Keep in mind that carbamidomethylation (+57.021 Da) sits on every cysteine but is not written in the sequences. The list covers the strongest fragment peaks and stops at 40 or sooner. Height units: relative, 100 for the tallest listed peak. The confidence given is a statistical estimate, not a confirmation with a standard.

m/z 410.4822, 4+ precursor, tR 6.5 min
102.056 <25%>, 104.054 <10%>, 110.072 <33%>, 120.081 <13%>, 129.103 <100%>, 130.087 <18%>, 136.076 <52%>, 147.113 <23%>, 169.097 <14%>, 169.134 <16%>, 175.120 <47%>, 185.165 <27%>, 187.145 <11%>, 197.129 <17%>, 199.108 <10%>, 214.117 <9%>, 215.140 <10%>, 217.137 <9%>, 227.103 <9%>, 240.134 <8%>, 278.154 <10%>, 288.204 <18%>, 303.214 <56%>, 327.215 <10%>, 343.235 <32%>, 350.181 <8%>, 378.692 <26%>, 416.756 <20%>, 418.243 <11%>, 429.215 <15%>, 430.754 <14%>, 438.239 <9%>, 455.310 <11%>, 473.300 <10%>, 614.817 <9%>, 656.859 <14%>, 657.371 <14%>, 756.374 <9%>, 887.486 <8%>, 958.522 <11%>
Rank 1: IVNPEKATEDAKPVK (confidence 0.90)
Modified residues: none | Calculated mass: 1637.8988 Da | Error: +0.5 ppm | Cleavages seen: 5 of 14 | Order not fixed by the main ion series: I1-N3, P4-K6, T8-K12, P13-V14
Fragment matches:
m/z 102.06: imm E
m/z 129.10: y1-H2O
m/z 130.09: y1-NH3
m/z 147.11: y1
m/z 185.17: a2
m/z 343.24: y3
m/z 418.24: b8-H2O++
m/z 438.24: y12+++
m/z 656.86: y12++
m/z 887.49: y8
m/z 958.52: y9

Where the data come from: The sample analysed here came from Homo sapiens. Sample conditions: material: peripheral blood mononuclear cells; treatment: inflammatory stimulation plus dexamethasone; extract: nuclear proteins; method: Q Exactive LC-MS/MS. Proteins were subjected to digestion with trypsin. Tandem mass spectra were obtained by HCD.